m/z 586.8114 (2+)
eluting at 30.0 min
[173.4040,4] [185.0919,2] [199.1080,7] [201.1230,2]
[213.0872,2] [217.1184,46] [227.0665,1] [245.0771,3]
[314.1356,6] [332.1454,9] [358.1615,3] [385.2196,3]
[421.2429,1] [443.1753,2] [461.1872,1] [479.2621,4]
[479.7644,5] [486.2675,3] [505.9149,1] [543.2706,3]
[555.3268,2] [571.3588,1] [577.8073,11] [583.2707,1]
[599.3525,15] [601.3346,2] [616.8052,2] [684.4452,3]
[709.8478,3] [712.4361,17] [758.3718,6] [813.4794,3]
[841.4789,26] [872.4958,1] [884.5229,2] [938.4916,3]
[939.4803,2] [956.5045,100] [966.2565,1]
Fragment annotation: 217.1184 (y2), 332.1454 (y3), 461.1872 (y4), 385.2196 (b3), 486.2675 (b4), 599.3525 (b5), 712.4361 (b6), 841.4789 (b7), 421.2429 (b7²⁺), 956.5045 (b8), 199.1080 (y2-H2O), 314.1356 (y3-H2O), 443.1753 (y4-H2O), 938.4916 (b8-H2O), 939.4803 (b8-NH3), 571.3588 (a5), 684.4452 (a6), 813.4794 (a7), 577.8073 (p-H2O²⁺), 185.0919 (DP-CO internal), 213.0872 (DP internal), 227.0665 (ED-H2O internal), 245.0771 (ED internal), 358.1615 (IED internal)
Best match: RLDTIIEDPT, probability 99%
Modified residues: none
Monoisotopic mass: 1171.6085 Da
Mass error: -0.2 ppm
Explained intensity: 88%
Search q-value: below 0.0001
Protein match: 3-hydroxybutyryl-CoA dehydrogenase (fadB21, A0A0D8FYK9)
Precursor neutral mass: 1171.608 Da
Residues whose order the peaks leave open: R1-D3, P9-T10

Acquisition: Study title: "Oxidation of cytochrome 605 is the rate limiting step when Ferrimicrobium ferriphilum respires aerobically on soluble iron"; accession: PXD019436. The analysed material came from Ferrimicrobium acidiphilum DSM 19497. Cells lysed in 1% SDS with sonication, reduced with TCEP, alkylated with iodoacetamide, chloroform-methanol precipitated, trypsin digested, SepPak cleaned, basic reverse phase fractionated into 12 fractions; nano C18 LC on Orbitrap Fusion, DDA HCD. Sample conditions: strain: DSM 19497; material: cells. Proteolytic enzyme: trypsin. Spectra were acquired by HCD fragmentation; the instrument was Orbitrap Fusion.